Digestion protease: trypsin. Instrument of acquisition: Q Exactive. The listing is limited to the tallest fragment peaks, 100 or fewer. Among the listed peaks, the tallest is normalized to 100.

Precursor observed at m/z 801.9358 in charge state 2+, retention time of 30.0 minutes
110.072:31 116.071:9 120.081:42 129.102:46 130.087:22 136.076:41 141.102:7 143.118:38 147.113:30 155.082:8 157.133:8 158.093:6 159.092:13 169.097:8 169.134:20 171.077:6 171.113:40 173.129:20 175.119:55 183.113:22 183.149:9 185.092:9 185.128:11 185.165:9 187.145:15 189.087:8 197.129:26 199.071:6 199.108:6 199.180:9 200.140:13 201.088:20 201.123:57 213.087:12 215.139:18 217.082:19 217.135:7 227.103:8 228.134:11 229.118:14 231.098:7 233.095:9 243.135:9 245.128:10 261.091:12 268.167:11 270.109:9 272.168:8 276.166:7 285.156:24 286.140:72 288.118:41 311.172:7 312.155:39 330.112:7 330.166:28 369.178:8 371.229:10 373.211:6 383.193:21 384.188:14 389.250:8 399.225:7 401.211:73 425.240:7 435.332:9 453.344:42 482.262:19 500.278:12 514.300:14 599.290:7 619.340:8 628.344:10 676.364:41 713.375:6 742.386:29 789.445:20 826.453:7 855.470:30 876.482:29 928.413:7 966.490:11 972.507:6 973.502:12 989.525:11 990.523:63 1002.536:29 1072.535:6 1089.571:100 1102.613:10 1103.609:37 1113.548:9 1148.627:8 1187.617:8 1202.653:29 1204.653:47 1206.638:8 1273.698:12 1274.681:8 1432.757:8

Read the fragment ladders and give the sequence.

The 2+ precursor at m/z 801.9358 corresponds to a neutral mass of 1601.857 Da.

Stepping through the y ions from the C-terminus, beginning from water plus a proton (19.018):
y1 175.119: +156.101 = R
y2 276.166: +101.047 = T
y3 389.250: +113.084 = L/I
y5 619.340: +230.090 = perhaps E + T, or M + V (order unknown)
y6 676.364: +57.024 = G
y7 789.445: +113.081 = L/I
y8 876.482: +87.037 = S
y9 990.523: +114.041 = N
y10 1103.609: +113.086 = L/I
y11 1204.653: +101.044 = T
y13 1432.757: +228.104 = perhaps D + L/I, or E + V, or M + P, or N + N (order unknown)
Step from the final y ion to the whole peptide (MH+): 170.11 = perhaps A + V, or G + L/I (order unknown)

b series from the N-terminal end, starting value H+ (1.007):
b2 171.113: +170.106 = perhaps A + V, or G + L/I (order unknown)
b3 286.140: +115.027 = perhaps D
b4 399.225: +113.085 = L/I

Partial sequence: <170.106><115.027>LTLNSLG<230.090>LTR. Mass does not tell L from I, so L stands for either.

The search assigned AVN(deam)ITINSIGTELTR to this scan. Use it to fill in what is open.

- AV: calculated 170.106, observed 170.106
- N(deam): calculated 115.027, observed 115.027
- TE: calculated 230.090, observed 230.090
Whole peptide: calculated 1601.862 Da, measured 1601.857.

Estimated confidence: near certain, 98%
Labelled peaks: 175.119 -> y1 | 276.166 -> y2 | 389.250 -> y3 | 619.340 -> y5 | 676.364 -> y6 | 789.445 -> y7 | 876.482 -> y8 | 990.523 -> y9 | 1103.609 -> y10 | 1204.653 -> y11 | 1432.757 -> y13 | 171.113 -> b2 | 286.140 -> b3 | 399.225 -> b4 | 158.093 -> y1-17 | 972.507 -> y9-18 | 973.502 -> y9-17 | 1187.617 -> y11-17 | 482.262 -> b5-18 | 143.118 -> a2 | 371.229 -> a4 | 270.109 -> int GTE-18 | 288.118 -> int GTE | 312.155 -> int N(deam)IT-18 | 330.166 -> int N(deam)IT